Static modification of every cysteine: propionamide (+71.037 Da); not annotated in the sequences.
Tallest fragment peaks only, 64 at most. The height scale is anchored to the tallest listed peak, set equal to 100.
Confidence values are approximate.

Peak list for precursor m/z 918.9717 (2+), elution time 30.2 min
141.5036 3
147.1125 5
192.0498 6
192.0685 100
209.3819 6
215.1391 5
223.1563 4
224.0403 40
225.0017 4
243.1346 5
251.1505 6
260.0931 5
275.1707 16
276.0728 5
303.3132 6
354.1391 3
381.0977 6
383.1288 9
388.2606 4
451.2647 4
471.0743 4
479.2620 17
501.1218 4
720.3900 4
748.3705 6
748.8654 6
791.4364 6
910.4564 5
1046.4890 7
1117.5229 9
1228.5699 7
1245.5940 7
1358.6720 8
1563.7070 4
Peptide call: EIVHIQAGQCGNQIGAK (confidence 50%) / EIVHLQAGQCGNQIGAK (confidence 50%)
Mass alone cannot separate the I and L versions.
Neutral mass: 1835.929 Da
Annotation (best match): y1 = 147.1125 | a2 = 215.1391 | b2 = 243.1346 | y3 = 275.1707 | y4 = 388.2606 | a4 = 451.2647 | b4 = 479.2620 | b6 = 720.3900 | y14^2+ = 748.3705 | y14^2+ iso1 = 748.8654 | b7 = 791.4364 | precursor-NH3^2+ = 910.4564 | y10 = 1046.4890 | y11 = 1117.5229 | y12-NH3 = 1228.5699 | y12 = 1245.5940 | y13 = 1358.6720

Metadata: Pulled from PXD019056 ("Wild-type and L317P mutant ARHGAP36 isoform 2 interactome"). The sample was prepared from Mus musculus. Recorded for this sample: strain: NIH-3T3; material: fibroblast cells; treatment: retroviral transduction of ARHGAP36-LAP; time: 24 hours after transduction; medium: DMEM with 10% calf serum; extract: LAP tandem affinity purification (anti-GFP and S-protein beads), on-bead digest. Digestion protease: trypsin.